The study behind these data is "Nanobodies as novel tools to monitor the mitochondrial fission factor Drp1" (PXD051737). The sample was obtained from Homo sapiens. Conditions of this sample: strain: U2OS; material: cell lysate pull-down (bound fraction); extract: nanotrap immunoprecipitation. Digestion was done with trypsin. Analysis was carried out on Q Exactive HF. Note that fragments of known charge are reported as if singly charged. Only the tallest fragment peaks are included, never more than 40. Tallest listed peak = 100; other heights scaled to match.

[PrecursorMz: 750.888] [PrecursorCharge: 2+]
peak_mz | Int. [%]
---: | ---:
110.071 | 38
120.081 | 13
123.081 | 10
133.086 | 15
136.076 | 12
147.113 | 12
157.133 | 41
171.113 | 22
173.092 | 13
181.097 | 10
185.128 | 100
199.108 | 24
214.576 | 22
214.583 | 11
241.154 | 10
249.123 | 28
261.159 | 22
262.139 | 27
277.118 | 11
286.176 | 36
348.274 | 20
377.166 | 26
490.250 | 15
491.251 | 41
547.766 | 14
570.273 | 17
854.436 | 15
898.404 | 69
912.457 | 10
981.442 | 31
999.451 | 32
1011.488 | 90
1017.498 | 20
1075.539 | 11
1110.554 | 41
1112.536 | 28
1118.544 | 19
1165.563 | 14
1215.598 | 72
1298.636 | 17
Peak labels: y8 = 854.436, y9 = 1017.498, y10 = 1118.544, y11 = 1215.598, b2 = 185.128, b3 = 286.176, y12-H2O = 1298.636, b11-H2O = 1165.563, a2 = 157.133, imm(H) = 110.071, imm(Y) = 136.076
Interpretation: LATPTYGDLNHLVS, probability 0.90
Intensity explained: 36%
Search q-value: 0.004
Specificity: one end was not made by the enzyme